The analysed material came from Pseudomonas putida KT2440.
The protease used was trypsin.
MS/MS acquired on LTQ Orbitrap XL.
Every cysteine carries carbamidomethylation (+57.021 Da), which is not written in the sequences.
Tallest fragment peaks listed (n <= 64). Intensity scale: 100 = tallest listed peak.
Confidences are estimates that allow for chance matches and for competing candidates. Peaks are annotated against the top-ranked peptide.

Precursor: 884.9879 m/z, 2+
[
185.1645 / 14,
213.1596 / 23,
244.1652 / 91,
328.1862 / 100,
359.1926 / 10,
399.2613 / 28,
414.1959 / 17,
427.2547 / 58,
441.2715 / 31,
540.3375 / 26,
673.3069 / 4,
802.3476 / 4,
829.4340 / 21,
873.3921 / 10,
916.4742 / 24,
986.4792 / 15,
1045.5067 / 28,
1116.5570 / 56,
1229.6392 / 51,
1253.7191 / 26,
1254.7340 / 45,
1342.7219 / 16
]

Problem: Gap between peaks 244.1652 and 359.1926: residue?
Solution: The residue mass of aspartate (D) is 115.0269, which matches the gap of 115.0274.

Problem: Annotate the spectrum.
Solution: 244.1652 = y2 +PK | 359.1926 = y3 +D | 829.4340 = y8 | 916.4742 = y9 +S | 1045.5067 = y10 +E | 1116.5570 = y11 +A | 1229.6392 = y12 +L | 1342.7219 = y13 +I | 213.1596 = b2 +VL | 328.1862 = b3 +D | 427.2547 = b4 +V | 540.3375 = b5 +I | 185.1645 = a2 | 399.2613 = a4 | 441.2715 = int. LDVI

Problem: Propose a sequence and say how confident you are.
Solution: VLDVILAESGTQALDPK
How sure: near certain, 99%
Not ruled out: none close

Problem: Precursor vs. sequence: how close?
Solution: theoretical_mz=884.9882; error=-0.3 ppm.

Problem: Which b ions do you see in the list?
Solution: b2, b3, b4 and b5.